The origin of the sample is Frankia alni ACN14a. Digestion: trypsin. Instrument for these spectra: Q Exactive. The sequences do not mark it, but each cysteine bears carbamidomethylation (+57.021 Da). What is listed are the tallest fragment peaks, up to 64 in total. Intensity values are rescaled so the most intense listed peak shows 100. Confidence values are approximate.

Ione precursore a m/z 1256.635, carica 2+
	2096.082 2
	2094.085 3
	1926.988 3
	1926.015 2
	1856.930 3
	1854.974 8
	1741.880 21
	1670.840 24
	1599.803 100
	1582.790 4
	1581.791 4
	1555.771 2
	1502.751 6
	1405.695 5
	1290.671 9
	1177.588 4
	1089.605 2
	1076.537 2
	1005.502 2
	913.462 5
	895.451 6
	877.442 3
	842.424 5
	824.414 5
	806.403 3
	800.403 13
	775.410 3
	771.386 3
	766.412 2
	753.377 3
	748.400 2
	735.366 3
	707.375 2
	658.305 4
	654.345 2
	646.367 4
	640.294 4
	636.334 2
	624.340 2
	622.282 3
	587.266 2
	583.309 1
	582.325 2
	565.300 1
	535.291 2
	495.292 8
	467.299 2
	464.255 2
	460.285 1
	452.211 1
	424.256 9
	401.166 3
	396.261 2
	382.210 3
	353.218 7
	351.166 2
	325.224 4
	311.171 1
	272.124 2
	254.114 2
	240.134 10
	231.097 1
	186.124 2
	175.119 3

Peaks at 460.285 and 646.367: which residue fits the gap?
The match is tryptophan (W): gap 186.082, residue mass 186.079.

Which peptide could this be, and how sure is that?
STTEPAALAAPPDITATEEWTALR
Assignment confidence: 0.99

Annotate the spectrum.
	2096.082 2 none
	2094.085 3 y20
	1926.988 3 none
	1926.015 2 y18
	1856.930 3 none
	1854.974 8 y17
	1741.880 21 y16
	1670.840 24 y15
	1599.803 100 y14
	1582.790 4 y14-NH3
	1581.791 4 y14-H2O
	1555.771 2 none
	1502.751 6 y13
	1405.695 5 y12
	1290.671 9 y11
	1177.588 4 y10
	1089.605 2 none
	1076.537 2 y9
	1005.502 2 y8
	913.462 5 b10
	895.451 6 b10-H2O
	877.442 3 none
	842.424 5 b9
	824.414 5 b9-H2O
	806.403 3 none
	800.403 13 y14++
	775.410 3 y6
	771.386 3 b8
	766.412 2 none
	753.377 3 b8-H2O
	748.400 2 none
	735.366 3 none
	707.375 2 none
	658.305 4 b7
	654.345 2 none
	646.367 4 y5
	640.294 4 b7-H2O
	636.334 2 none
	624.340 2 none
	622.282 3 none
	587.266 2 b6
	583.309 1 none
	582.325 2 none
	565.300 1 none
	535.291 2 none
	495.292 8 internal-PAALAA
	467.299 2 none
	464.255 2 none
	460.285 1 y4
	452.211 1 none
	424.256 9 internal-PAALA
	401.166 3 b4-H2O
	396.261 2 none
	382.210 3 none
	353.218 7 internal-PAAL
	351.166 2 none
	325.224 4 none
	311.171 1 none
	272.124 2 b3-H2O
	254.114 2 none
	240.134 10 internal-PAA
	231.097 1 internal-TE
	186.124 2 none
	175.119 3 y1

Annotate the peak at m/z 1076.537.
Identity of m/z 1076.537: y9 - the last 9 residues (ATEEWTALR), charge 1+.

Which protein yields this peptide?
Glucose-6-phosphate isomerase (pgi, Q0RUK4), residues 13 to 36.

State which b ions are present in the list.
b6, b7, b8, b9 and b10.

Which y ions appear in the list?
y1, y4, y5, y6, y8, y9, y10, y11, y12, y13, y14, y15, y16, y17, y18 and y20.